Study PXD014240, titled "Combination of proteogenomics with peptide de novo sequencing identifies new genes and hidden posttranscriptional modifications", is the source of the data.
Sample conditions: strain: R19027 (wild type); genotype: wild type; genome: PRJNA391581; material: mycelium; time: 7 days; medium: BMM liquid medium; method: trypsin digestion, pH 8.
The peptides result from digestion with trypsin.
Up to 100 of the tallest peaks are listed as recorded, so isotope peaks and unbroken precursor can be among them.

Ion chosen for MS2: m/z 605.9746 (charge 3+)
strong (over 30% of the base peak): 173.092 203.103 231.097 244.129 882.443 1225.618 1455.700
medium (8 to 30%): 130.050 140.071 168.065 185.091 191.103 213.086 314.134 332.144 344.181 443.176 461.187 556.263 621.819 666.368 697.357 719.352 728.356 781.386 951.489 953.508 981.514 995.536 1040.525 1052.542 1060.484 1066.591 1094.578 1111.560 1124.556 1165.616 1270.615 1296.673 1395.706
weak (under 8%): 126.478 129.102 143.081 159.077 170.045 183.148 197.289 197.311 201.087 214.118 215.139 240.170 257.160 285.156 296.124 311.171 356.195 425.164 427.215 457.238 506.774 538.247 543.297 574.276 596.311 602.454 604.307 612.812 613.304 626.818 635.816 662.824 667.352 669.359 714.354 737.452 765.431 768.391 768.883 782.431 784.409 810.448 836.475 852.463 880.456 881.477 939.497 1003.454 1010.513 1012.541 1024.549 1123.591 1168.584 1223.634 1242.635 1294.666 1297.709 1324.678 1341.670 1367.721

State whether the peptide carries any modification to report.
None to report.

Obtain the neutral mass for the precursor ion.
Computed: 1814.902 Da. Method: (m/z − 1.00728) × 3.

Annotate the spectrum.
  191.103 y2
  1242.635 y14
  621.819 y14++
  231.097 b2
  332.144 b3
  461.187 b4
  574.276 b5
  1003.454 b9
  1060.484 b10
  1270.615 b12
  635.816 b12++
  1341.670 b13
  1455.700 b15
  728.356 b15++
  173.092 y2-H2O
  244.129 y3-H2O
  457.238 y6-H2O
  1123.591 y13-H2O
  1124.556 y13-NH3
  1225.618 y14-NH3
  612.812 y14-H2O++
  613.304 y14-NH3++
  669.359 y15-H2O++
  784.409 y17-H2O++
  213.086 b2-H2O
  314.134 b3-H2O
  443.176 b4-H2O
  556.263 b5-H2O
  626.818 b12-H2O++
  662.824 b13-NH3++
  719.352 b15-H2O++
  768.883 b16-H2O++
  203.103 a2
  143.081 int. AA
  214.118 int. GGV
  215.139 int. LT
  285.156 int. AGGV
  344.181 int. TEL

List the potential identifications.
- TETELTDGRGPIAGGVAAT, 0.99